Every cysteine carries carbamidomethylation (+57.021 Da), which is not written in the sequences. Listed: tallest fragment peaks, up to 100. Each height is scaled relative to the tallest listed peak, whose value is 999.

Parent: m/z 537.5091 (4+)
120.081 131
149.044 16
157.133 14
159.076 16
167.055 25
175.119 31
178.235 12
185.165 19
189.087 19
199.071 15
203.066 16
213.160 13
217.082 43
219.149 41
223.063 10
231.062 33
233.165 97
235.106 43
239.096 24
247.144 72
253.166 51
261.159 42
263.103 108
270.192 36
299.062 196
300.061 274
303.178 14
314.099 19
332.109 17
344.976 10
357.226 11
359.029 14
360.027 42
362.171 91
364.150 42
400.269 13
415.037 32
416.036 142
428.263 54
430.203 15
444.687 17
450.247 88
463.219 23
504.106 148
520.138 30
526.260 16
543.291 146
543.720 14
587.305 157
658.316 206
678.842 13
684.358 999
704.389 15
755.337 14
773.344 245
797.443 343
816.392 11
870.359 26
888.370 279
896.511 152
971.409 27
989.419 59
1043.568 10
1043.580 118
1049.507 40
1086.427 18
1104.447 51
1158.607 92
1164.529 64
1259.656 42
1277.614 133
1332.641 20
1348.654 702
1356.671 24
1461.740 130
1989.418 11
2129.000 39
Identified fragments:
120.081,Imm-F
159.076,int SA
175.119,y(1)+
185.165,int VL-CO
189.087,int DT-CO
199.071,int DT-H2O
203.066,int DD-CO
213.160,int VL
217.082,int DT
219.149,int FV-CO
231.062,int DD
235.106,int DF-CO
247.144,int FV
253.166,b(2)-NH3+
263.103,int DF
270.192,b(2)+
303.178,y(2)+
314.099,int DDT-H2O
332.109,int DDT
357.226,b(3)+
362.171,int DFV
364.150,int TDF
400.269,a(4)+
428.263,b(4)+
430.203,int RSAD
444.687,b(8)++
450.247,y(3)+
463.219,int TDFV
526.260,b(5)-NH3+
543.291,b(5)+
543.720,b(10)-H2O++
587.305,y(4)+
658.316,b(6)+
678.842,y(11)-H2O++
684.358,y(5)+
755.337,b(7)-H2O+
773.344,b(7)+
797.443,y(6)+
870.359,b(8)-H2O+
888.370,b(8)+
896.511,y(7)+
971.409,b(9)-H2O+
989.419,b(9)+
1043.580,y(8)+
1086.427,b(10)-H2O+
1104.447,b(10)+
1158.607,y(9)+
1259.656,y(10)+
1356.671,y(11)-H2O+
Candidate: LRSADDDDTDFVLPHFQR
Confidence in the match: 0.99
Share of listed intensity explained: 64% | Backbone bonds with an ion: 16 of 17 | Order not shown by the fragments: L1-R2

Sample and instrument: Species in the dataset: Spodoptera frugiperda and Trichoplusia ni. The protease here was trypsin. The software merged each recognised isotope cluster into one peak at charge 1.